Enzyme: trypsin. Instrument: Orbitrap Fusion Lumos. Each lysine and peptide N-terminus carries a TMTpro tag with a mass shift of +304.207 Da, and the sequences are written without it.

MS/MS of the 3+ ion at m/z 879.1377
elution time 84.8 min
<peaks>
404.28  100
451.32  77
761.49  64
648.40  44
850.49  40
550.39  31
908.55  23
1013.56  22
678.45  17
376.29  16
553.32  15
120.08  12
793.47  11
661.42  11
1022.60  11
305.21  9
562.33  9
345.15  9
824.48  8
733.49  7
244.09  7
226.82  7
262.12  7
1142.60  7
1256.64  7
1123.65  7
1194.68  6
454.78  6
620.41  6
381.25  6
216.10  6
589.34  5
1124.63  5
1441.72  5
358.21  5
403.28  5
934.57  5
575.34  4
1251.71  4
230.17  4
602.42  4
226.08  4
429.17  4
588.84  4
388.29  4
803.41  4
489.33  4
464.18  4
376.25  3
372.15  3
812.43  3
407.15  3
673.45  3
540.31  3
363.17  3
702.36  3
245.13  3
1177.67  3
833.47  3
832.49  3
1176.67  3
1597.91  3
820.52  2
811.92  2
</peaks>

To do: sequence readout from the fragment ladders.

The uncharged mass of the precursor at m/z 879.1377 (3+) is 2634.391 Da.

y series (read from the C-terminus; start 19.018, water plus a proton):
y1 451.32: +432.30 = K(+304.21)
y2 550.39: +99.07 = V
y3 678.45: +128.06 = Q
y4 793.47: +115.02 = D
y5 850.49: +57.02 = G
y6 1013.56: +163.07 = Y
y7 1142.60: +129.04 = E
y8 1256.64: +114.04 = N
y10 1441.72: +185.08 = a gap, perhaps A + N, or G + Q
What is left from the last y ion to MH+: 1193.68 = an open gap

b ions read from the N-terminal end; the starting point is a proton (1.007):
b1 404.28: +403.27 = V with the terminal +304.21
b3 648.40: +244.12 = a gap, perhaps F + P, or L/I + M
b4 761.49: +113.09 = L/I
b5 908.55: +147.06 = F
b6 1022.60: +114.05 = N
b7 1123.65: +101.05 = T
b8 1194.68: +71.03 = A
b9 1251.71: +57.03 = G

Across the two ladders, b 1251.71 to the complement of y 1256.64: 128.06 = Q

So far the sequence reads V<gap 244.12>LFNTAGQNEYGDQVK, with masses in place of the unread parts. Leu and Ile weigh the same, so both are written L.

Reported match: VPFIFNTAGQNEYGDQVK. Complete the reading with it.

PF accounts for the 244.12 gap (calc. 244.121).
Calculated mass 2634.394 Da; observed 2634.391 Da.

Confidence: 99%
Ions assigned: immonium F = 120.08, int(NT) = 216.10, int(NE-H2O) = 226.08, int(NE) = 244.09, int(PF) = 245.13, int(FN) = 262.12, whole tag = 305.21, int(FNT-H2O) = 345.15, int(PFI) = 358.21, int(FNT) = 363.17, int(QNE) = 372.15, a1+ = 376.29, b1+ = 404.28, int(NEY) = 407.15, int(GQNE) = 429.17, y1+ = 451.32, int(NEYG) = 464.18, y2+ = 550.39, a3+ = 620.41, b3+ = 648.40, y3-NH3+ = 661.42, y3+ = 678.45, a4+ = 733.49, b4+ = 761.49, y4+ = 793.47, y5-H2O+ = 832.49, y5-NH3+ = 833.47, y5+ = 850.49, b5+ = 908.55, y6+ = 1013.56, b6+ = 1022.60, b7+ = 1123.65, y7+ = 1142.60, b8-H2O+ = 1176.67, b8-H2O+ isotope = 1177.67, b8+ = 1194.68, b9+ = 1251.71, y8+ = 1256.64, y10+ = 1441.72
Probably co-isolated: ALIAFNPEFK (2+, m/z 879.52): b2+ = 489.33, b3+ = 602.42, b4+ = 673.45, b5+ = 820.52, y4+ = 824.48, b6+ = 934.57